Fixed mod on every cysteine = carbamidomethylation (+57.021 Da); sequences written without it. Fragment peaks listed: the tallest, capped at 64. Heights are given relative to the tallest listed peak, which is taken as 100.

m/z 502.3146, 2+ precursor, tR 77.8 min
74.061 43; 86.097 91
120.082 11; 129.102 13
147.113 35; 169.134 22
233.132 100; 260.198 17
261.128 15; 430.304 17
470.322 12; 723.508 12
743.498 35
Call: M(ox)LSLLGILK (0.95)
Mods: oxidation on M1
Calculated mass: 1002.6147 Da
Share of listed intensity explained: 77%
Bonds covered: 4 of 8
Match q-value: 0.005
Organism: Homo sapiens
Observed mass: 1002.615 Da
Identified fragments: a2 at 233.132, Imm-L/I at 86.097, y7 at 743.498, y1 at 147.113, y4 at 430.304, y2 at 260.198, b2 at 261.128, y1-H2O at 129.102

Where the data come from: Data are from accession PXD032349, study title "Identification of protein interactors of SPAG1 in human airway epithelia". Species of origin: Homo sapiens. Digestion of the proteins employed trypsin. Spectra were acquired by HCD fragmentation; the instrument was Q Exactive HF.